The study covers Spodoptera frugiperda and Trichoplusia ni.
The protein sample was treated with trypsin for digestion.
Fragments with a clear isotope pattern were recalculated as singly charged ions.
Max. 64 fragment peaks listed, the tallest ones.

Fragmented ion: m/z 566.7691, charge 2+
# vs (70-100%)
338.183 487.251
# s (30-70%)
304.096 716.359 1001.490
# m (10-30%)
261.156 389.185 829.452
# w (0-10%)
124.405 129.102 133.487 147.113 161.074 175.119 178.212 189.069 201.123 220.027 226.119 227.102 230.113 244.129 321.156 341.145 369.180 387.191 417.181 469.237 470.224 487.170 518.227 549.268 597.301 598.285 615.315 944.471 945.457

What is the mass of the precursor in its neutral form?
1131.524 Da, calculated as (m/z − 1.00728) × 2.

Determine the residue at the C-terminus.
That is lysine (K).

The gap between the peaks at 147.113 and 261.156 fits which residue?
A residue mass of 114.043, that of asparagine (N), matches the observed gap of 114.043.

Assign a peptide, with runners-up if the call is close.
{"MGDITQPENK": 0.99}

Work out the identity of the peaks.
147.113 is y1, 261.156 is y2, 487.251 is y4, 615.315 is y5, 716.359 is y6, 944.471 is y8, 1001.490 is y9, 189.069 is b2, 304.096 is b3, 417.181 is b4, 518.227 is b5, 129.102 is y1-H2O, 244.129 is y2-NH3, 469.237 is y4-H2O, 470.224 is y4-NH3, 597.301 is y5-H2O, 598.285 is y5-NH3, 161.074 is a2, 389.185 is a4, 226.119 is int(QP), 227.102 is int(PE), 230.113 is int(TQ), 341.145 is int(PEN)